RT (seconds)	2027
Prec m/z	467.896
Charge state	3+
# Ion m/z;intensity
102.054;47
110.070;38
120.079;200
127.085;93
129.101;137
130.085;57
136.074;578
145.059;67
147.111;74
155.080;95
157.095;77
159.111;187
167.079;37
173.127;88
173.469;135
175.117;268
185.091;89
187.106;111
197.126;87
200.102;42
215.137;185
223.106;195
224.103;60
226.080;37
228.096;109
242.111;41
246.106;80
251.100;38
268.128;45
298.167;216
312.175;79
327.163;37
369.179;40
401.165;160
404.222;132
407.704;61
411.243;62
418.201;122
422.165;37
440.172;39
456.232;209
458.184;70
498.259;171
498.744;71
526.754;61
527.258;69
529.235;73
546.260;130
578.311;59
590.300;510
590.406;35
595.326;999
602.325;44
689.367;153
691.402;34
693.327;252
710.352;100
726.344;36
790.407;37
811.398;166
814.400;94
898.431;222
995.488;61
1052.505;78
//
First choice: VSYGPSTDPSVHR, probability 0.99
PTMs: none | Elemental formula: C60H92N18O21 | Explained intensity: 55% | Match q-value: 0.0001 | Neutral mass: 1400.666 Da | Order taken from the database: V1-S2, P9-S10
Explained peaks:
595.326 y5
136.074 immonium Y
175.117 y1
693.327 y6-17
898.431 y8
298.167 y5^2+
223.106 int(SY-28)
159.111 a2
811.398 y7
401.165 int(PSTD)
187.106 b2
710.352 y6
155.080 int(GP)
127.085 int(GP-28)
185.091 int(PS)
312.175 y2
1052.505 y10
157.095 int(PS-28)
527.258 y10^2+ 13C
411.243 y3
526.754 y10^2+
995.488 y9
224.103 int(GPS-18)
242.111 int(GPS)
251.100 int(SY)
110.070 immonium H
167.079 int(PS-18)
Probable second peptide in the scan: SGTVWTQR, 2+, precursor 467.74. Ions: b2 145.059, b3 246.106, y3 404.222, y4 590.300, y5 689.367

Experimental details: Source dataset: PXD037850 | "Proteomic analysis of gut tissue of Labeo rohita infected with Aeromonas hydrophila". The sample was taken from Labeo rohita. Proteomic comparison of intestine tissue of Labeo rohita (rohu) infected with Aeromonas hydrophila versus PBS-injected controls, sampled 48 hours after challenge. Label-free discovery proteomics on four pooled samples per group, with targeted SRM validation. Digest: trypsin. The instrument in this experiment was Orbitrap Fusion; ions were fragmented by HCD.